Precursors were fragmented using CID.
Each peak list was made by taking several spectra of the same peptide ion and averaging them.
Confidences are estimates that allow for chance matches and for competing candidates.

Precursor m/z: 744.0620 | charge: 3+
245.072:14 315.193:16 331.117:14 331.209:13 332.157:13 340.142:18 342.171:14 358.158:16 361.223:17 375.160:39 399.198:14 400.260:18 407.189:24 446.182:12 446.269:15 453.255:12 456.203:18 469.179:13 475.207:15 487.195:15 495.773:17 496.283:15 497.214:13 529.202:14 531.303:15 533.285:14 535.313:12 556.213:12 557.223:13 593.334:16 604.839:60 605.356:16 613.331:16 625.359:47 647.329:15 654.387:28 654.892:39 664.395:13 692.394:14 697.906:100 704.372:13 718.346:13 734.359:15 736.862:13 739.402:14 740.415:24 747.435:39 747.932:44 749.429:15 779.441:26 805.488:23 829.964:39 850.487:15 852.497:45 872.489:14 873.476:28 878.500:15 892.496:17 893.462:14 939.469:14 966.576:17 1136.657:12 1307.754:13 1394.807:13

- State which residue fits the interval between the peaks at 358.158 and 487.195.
  The interval measures 129.037 and matches glutamate (E), residue mass 129.043.

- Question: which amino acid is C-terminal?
  Arginine, i.e. R.

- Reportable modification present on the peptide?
  Negative.

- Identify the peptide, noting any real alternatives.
  EDLESYVSGVSVIINPQKPR
ID confidence: firm
Other candidates: none close

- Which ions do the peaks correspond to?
    697.91 y13^2
  625.36 y5
  852.50 y7
  747.93 y14^2 13C
  747.44 y14^2
  654.89 y12^2 13C
  654.39 y12^2
  407.19 int(YVSG)
  340.14 b3-H2O
  400.26 y3
  358.16 b3
  487.20 b4
  245.07 b2
  739.40 y6
  872.49 y16^2
  469.18 b4-H2O
  1307.75 y12
  1394.81 y13
  556.21 b5-H2O

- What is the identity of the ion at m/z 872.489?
  You are looking at y16^2 at m/z 872.489, which corresponds to the last 16 residues (SYVSGVSVIINPQKPR), charge 2+.

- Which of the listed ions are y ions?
  y3, y5, y6, y7, y12, y13, y14 and y16.

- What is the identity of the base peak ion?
  The peak at m/z 697.906 is y13^2: the last 13 residues (SGVSVIINPQKPR), charge 2+.

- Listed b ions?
  b2, b3 and b4.